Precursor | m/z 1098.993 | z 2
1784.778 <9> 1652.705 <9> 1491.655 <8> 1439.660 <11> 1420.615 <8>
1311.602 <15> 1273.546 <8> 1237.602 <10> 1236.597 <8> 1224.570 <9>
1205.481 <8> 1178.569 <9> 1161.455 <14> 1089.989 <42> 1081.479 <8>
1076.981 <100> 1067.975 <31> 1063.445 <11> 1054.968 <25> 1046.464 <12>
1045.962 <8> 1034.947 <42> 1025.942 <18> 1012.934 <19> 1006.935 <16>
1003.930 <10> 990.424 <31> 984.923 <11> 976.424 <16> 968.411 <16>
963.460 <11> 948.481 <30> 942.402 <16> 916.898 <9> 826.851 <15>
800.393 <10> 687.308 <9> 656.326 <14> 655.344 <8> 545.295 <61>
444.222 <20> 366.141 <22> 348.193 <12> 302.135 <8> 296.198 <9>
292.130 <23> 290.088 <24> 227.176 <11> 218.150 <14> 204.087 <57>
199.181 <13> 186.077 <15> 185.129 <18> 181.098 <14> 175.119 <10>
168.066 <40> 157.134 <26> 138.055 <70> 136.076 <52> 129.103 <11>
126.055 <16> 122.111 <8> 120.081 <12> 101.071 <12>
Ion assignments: {"218.150": "y2 +AK", "545.295": "y5 +PTE", "948.481": "y8 +FQQ", "1273.546": "y11 +TAD(ca)", "1420.615": "y12 +F", "1491.655": "y13 +A", "1006.935": "y17²⁺", "185.129": "b2 +AL", "348.193": "b3 +Y", "1652.705": "b14", "129.103": "y1-H2O", "655.344": "y6-H2O", "656.326": "y6-NH3", "916.898": "y16-NH3²⁺", "1054.968": "y18-NH3²⁺", "157.134": "a2", "1089.989": "p-H2O²⁺", "302.135": "int(TEA)", "101.071": "imm. Q", "120.081": "imm. F", "136.076": "imm. Y"}
Assignment: ALYQTEAFTADFQQPTEAK, carrying a calcium ion in place of two protons (+37.947 Da) at an undetermined site, probability 40%; alternatively anything else, probability 60%
Neutral mass: 2195.971 Da

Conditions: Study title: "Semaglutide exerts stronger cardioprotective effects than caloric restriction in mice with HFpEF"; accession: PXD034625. The sample was prepared from Mus musculus. The sample: material: blood plasma. Protease used: trypsin. Spectra were acquired by HCD fragmentation.